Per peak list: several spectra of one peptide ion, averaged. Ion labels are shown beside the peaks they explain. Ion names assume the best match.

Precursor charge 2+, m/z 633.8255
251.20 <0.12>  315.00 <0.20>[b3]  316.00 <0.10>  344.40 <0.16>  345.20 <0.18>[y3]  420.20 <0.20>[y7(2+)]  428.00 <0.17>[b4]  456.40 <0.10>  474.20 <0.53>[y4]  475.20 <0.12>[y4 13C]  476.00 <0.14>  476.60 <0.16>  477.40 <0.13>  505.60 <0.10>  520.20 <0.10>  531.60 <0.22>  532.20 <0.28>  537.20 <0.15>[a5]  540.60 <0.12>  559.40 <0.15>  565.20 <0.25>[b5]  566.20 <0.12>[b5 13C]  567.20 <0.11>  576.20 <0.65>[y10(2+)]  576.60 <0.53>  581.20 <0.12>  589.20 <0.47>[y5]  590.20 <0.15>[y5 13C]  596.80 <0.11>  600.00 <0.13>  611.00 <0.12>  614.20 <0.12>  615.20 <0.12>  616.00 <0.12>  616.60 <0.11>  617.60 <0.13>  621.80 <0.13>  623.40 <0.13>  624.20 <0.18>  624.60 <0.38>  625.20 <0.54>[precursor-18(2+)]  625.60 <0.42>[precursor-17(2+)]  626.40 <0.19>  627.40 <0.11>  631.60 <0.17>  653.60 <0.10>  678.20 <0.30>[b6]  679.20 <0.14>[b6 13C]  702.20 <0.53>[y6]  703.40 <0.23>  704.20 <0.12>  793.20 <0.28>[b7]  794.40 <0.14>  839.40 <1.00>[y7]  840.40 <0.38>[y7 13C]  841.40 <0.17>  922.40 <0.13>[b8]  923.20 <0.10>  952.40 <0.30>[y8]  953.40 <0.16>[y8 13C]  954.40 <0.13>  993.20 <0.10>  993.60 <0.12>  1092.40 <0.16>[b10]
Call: DAQLHLDEAVR
Reliability: very high
Mods: none; Formula: C53H87N17O19; Matched intensity: 55%; Bond coverage: 8 of 10

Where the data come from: Sample source (organism): Danio rerio. Tandem mass spectra were obtained by CID. The fragment scans are low resolution (about ±0.5 m/z).